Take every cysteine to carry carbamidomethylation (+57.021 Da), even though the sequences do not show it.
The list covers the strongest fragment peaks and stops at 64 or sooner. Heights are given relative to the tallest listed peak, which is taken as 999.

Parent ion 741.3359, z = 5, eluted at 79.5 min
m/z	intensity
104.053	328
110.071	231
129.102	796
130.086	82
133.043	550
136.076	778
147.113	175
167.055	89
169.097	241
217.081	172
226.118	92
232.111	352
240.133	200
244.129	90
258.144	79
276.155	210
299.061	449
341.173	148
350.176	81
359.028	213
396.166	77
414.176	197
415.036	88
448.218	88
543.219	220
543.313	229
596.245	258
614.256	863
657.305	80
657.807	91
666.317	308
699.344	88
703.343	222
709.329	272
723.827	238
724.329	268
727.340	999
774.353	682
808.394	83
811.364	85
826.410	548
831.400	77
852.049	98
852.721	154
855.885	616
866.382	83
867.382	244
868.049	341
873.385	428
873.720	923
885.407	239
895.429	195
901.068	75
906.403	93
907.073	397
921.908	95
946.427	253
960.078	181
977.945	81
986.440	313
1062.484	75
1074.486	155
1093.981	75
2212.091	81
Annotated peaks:
104.05: Imm-M
110.07: Imm-H
129.10: y1-H2O
130.09: y1-NH3
133.04: Imm-C(cam)
136.08: Imm-Y
147.11: y1
217.08: internal SE
244.13: internal DK
258.14: y2-H2O
276.16: y2
396.17: b3-H2O
414.18: b3
543.22: b4
543.31: y5
596.25: b5-H2O
614.26: b5
657.31: y11-H2O++
657.81: y11-NH3++
666.32: y11++
699.34: a6
703.34: y6
709.33: b6-H2O
723.83: y12++
724.33: y18+++
727.34: b6
774.35: y13++
808.39: b7-H2O
826.41: b7
831.40: y7
855.89: y14++
873.39: y22+++
873.72: y22+++ iso1
906.40: y23+++
946.43: y8
977.95: y16++
986.44: b8
1074.49: y9
Likeliest peptide: EFHEAIVCVGM(+15.99)DKSEIMYTDEKQDQCGPLEK (50%) or EFHEAIVCVGMDKSEIM(+15.99)YTDEKQDQCGPLEK (45%)
Positional isomers that this scan does not fully resolve.
Species: Equus caballus
Measured neutral mass: 3701.643 Da

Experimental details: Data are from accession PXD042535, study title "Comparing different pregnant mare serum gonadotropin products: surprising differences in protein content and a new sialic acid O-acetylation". Sample from Equus caballus. The sample: material: pregnant mare serum gonadotropin product; product: company D. Proteins were cut into peptides with trypsin. What were the spectra measured on? Q Exactive.